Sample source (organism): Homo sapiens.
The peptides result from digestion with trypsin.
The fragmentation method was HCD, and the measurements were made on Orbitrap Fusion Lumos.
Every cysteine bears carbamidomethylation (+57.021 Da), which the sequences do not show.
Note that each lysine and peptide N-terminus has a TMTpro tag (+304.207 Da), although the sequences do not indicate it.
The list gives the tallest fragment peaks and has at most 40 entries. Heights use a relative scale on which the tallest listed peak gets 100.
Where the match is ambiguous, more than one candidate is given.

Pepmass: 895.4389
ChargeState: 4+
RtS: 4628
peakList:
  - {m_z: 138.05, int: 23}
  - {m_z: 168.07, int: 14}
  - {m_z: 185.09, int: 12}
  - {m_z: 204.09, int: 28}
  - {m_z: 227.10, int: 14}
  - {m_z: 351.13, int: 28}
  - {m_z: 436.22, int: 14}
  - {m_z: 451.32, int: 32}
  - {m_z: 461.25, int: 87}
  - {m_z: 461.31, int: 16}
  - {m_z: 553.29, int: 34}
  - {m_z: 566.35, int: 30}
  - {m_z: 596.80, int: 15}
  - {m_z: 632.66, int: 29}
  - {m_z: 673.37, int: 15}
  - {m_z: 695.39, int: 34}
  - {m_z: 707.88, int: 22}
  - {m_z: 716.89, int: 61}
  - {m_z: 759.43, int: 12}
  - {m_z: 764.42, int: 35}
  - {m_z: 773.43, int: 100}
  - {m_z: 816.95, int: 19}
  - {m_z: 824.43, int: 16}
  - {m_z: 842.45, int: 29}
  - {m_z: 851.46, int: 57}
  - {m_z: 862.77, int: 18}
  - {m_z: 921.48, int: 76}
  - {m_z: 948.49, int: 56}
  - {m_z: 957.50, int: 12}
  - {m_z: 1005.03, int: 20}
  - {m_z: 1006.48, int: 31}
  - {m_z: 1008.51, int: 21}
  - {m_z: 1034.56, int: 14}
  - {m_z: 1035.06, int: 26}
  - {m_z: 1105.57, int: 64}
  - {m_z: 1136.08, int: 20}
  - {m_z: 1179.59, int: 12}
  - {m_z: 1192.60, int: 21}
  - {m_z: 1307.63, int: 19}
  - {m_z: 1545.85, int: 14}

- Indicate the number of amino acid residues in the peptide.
  It has 27 residues.

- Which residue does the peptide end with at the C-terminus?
  The residue is lysine (K).

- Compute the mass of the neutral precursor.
  3577.726 Da; that is (m/z − 1.00728) times 4.

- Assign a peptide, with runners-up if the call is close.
  - RPPSQSLTSSSLSS[+79.9663]PDIFDSPSPEEDK [98%]

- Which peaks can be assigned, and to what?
  773.43  b12(2+)
461.25  y5(2+)
921.48  y5
1105.57  y7
716.89  b11(2+)
851.46  b14-H3PO4(2+)
764.42  b12-H2O(2+)
695.39  y3
553.29  y7(2+)
451.32  y1
1006.48  b16(2+)
566.35  y2
707.88  b11-H2O(2+)
1008.51  y6
1192.60  y8
1307.63  y9
816.95  b13(2+)
461.31  b1
824.43  y4
673.37  b10(2+)
596.80  y8(2+)
1545.85  b12
227.10  int PE
957.50  b16-H3PO4(2+)
185.09  int PS

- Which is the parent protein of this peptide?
  SH3 domain-containing kinase-binding protein 1 (SH3KBP1, Q96B97), residues 490 to 516.